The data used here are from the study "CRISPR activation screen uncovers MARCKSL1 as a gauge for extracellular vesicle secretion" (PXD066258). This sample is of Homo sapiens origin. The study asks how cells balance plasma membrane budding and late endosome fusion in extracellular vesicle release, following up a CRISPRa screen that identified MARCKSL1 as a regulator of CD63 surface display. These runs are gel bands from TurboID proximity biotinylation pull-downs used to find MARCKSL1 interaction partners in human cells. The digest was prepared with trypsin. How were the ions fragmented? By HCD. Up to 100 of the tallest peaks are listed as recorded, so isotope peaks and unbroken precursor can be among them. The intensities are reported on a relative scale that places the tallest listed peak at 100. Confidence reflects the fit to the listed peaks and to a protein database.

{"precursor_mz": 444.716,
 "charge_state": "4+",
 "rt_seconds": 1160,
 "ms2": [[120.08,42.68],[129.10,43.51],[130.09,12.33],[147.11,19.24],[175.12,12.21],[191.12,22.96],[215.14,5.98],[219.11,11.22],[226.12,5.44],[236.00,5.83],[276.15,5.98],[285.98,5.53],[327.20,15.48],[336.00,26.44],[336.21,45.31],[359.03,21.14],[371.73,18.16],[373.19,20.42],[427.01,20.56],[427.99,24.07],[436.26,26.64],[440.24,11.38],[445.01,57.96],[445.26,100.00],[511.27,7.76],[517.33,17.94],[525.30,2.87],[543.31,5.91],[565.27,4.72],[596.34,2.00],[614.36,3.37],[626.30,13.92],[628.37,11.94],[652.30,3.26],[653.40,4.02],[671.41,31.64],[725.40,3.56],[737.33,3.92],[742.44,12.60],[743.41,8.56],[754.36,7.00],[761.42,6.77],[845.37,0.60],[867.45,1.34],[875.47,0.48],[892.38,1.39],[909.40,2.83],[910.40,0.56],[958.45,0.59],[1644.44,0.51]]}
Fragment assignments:
- 175.12: y1
- 440.24: y4
- 511.27: y5
- 626.30: y6
- 754.36: y7
- 867.45: y8
- 219.11: b4++
- 565.27: b5
- 652.30: b6
- 909.40: b8
- 737.33: y7-NH3
- 892.38: b8-NH3
- 910.40: b8 isotope
Peptide: ALHDQSQELQDAAGHR 90%
Modified residues: none; Elemental formula: C72H114N26O27; Bond coverage: 9 of 15; Taxon: Homo sapiens; Precursor neutral mass: 1774.835 Da; Stretches of unproven order: A1-D4, Q7-E8, A13-H15